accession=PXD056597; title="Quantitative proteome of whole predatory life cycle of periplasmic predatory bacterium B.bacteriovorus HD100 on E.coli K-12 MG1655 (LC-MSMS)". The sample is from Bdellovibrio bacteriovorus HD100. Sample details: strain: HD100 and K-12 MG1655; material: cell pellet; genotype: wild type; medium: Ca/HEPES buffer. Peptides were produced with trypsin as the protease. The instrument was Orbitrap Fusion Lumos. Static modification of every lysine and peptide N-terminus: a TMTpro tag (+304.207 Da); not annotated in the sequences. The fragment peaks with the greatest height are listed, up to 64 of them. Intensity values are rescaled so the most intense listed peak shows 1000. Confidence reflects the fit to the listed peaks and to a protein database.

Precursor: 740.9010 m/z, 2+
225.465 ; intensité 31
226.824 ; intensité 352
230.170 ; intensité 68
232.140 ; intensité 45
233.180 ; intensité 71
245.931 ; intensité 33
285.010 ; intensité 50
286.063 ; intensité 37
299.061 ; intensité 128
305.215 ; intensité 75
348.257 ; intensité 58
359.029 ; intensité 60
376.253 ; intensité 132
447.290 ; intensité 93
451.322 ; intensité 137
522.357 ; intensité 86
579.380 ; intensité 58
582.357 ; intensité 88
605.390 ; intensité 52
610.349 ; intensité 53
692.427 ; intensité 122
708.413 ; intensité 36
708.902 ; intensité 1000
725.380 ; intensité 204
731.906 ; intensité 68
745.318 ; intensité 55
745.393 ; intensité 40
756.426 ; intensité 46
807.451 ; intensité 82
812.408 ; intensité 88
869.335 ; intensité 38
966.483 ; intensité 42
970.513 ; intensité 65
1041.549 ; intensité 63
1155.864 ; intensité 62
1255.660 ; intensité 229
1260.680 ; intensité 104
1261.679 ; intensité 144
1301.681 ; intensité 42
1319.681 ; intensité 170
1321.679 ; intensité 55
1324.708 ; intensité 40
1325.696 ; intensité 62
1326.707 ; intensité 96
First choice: AAYDSM[+15.9949]AK
Chance of being right: 99%
PTMs: oxidation on M6
Elemental formula: C52[13C]14H107N11[15N]4O20S
Bonds covered: 7 of 7
Protein match: Urocanate hydratase (hutU, Q6MJM2)
Location: 295-302
Taxon: Bdellovibrio bacteriovorus
Neutral mass: 1479.787 Da
Assignments:
tag ion 305.215
a1 348.257
b1 376.253
b2 447.290
y1 451.322
y2 522.357
a3 582.357
b3 610.349
y4-CH4SO 692.427
prec-CH4SO++ 708.902
b4 725.380
prec-H2O++ 731.906
y4 756.426
y5-CH4SO 807.451
b5 812.408
b7-CH4SO 966.483
y6-CH4SO 970.513
y7-CH4SO 1041.549